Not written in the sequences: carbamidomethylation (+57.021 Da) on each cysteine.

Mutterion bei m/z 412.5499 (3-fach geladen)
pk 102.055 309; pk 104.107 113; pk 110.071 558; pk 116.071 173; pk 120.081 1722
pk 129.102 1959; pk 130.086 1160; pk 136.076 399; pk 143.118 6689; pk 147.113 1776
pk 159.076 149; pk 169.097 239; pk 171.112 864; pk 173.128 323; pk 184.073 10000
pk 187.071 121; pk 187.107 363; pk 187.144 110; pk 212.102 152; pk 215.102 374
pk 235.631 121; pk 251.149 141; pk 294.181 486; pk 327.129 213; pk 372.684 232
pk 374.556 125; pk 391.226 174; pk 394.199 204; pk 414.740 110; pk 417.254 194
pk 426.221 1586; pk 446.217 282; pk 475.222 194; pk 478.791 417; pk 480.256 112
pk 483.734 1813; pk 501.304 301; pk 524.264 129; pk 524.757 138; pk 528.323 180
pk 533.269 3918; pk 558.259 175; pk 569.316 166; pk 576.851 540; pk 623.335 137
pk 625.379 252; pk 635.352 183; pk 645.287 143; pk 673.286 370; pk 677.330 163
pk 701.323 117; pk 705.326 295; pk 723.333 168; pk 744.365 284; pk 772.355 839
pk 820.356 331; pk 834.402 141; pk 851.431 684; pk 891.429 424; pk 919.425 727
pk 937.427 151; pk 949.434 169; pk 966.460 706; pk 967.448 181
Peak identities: 102.055 = immonium E | 120.081 = immonium F | 129.102 = y1-H2O | 130.086 = y1-NH3 | 143.118 = a2 | 147.113 = y1 | 171.112 = b2 | 187.107 = int(VD-CO) | 215.102 = int(VD) | 294.181 = y2 | 426.221 = y7 2+ | 475.222 = y8-NH3 2+ | 483.734 = y8 2+ | 524.264 = y9-H2O 2+ | 524.757 = y9-NH3 2+ | 533.269 = y9 2+ | 834.402 = y7-NH3 | 851.431 = y7 | 949.434 = y8-NH3 | 966.460 = y8
Best candidate: GIVDSERNAFK - 99%
Modified residues: none
Chemical formula: C53H86N16O18
Calculated monoisotopic mass: 1234.6306 Da
Precursor error: -2.2 ppm
Explained intensity: 55%
Bond coverage: 5 of 10
Protein's organism: Homo sapiens

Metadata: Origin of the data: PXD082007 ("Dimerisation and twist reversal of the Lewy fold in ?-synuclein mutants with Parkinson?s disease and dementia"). Organism(s): Homo sapiens. Recorded for this sample: material: brain; extract: sarkosyl-insoluble fraction; method: label-free LC-MS/MS, Q Exactive Plus. Proteins were subjected to digestion with trypsin. The technique used to fragment the peptides was HCD.